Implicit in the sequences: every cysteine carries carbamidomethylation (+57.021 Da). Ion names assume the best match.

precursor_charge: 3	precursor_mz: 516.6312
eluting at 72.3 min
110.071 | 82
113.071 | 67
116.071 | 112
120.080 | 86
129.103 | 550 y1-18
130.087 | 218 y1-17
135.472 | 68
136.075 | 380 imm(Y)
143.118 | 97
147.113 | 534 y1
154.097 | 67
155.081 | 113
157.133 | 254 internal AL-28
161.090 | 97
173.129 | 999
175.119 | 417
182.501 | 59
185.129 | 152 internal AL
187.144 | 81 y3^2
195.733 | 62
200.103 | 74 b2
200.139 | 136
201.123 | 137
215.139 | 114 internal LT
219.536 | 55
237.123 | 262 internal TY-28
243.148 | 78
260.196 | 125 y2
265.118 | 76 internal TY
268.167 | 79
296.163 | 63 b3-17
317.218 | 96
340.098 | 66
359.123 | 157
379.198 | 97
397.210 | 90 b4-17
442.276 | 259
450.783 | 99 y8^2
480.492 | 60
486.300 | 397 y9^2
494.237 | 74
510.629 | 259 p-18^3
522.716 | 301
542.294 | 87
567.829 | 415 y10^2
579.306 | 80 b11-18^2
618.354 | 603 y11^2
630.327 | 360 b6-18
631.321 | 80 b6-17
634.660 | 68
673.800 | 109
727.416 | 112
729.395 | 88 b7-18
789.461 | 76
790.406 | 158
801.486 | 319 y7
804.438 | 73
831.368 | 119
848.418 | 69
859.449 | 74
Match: QALTYAVNKDAIIK
Certainty: firm
Mods: none
Chemical formula: C70H118N18O21
Calculated monoisotopic mass: 1546.8719 Da
Species: Escherichia coli

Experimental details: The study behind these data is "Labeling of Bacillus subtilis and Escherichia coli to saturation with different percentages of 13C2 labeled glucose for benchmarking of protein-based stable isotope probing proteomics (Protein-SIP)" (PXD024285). The study's record names Escherichia coli and Bacillus subtilis subsp. subtilis 6051-HGW. Experimental condition: strain: K12; material: cells; medium: M9 minimal medium with glucose; treatment: glucose-2-13C labeling; dose: 0% 13C2 glucose (natural abundance). Proteolytic enzyme: trypsin. Fragmentation was carried out by HCD, with Q Exactive Plus as the instrument.